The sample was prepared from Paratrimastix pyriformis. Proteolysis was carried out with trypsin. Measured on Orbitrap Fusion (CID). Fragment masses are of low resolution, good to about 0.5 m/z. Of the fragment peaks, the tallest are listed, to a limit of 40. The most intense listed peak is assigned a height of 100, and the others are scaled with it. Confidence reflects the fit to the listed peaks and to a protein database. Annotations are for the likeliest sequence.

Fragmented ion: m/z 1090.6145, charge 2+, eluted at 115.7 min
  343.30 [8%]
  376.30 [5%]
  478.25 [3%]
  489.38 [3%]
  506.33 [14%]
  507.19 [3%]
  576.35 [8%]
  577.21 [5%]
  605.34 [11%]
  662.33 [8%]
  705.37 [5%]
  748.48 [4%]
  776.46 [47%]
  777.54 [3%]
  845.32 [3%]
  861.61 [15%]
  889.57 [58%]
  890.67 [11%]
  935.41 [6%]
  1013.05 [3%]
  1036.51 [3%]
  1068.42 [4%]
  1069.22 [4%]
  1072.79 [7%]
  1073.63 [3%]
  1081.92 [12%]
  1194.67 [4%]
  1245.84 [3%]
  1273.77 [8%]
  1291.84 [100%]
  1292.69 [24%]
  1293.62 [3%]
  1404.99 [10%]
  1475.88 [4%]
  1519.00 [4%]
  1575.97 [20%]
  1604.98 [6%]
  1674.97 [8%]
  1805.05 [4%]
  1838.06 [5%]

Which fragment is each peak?
y(1) (376.30), y(2) (489.38), y(3) (576.35), y(4) (705.37), y(6) (935.41), y(7) (1036.51), y(9) (1194.67), y(10) (1291.84), y(11) (1404.99), y(12) (1519.00), y(13) (1575.97), y(15) (1838.06), b(1) (343.30), b(2) (506.33), b(3) (605.34), b(4) (662.33), b(5) (776.46), b(6) (889.57), b(10) (1245.84), b(12) (1475.88), b(13) (1604.98), b(15) (1805.05), y(10)-H2O (1273.77), a(2) (478.25), a(5) (748.48), a(6) (861.61), precursor-H2O++ (1081.92), b(2) 13C (507.19), b(5) 13C (777.54), b(6) 13C (890.67), y(10) 13C (1292.69)

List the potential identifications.
[TMT6plex]-LYVGNIPTGTTEESLK[TMT6plex] (confidence 99%)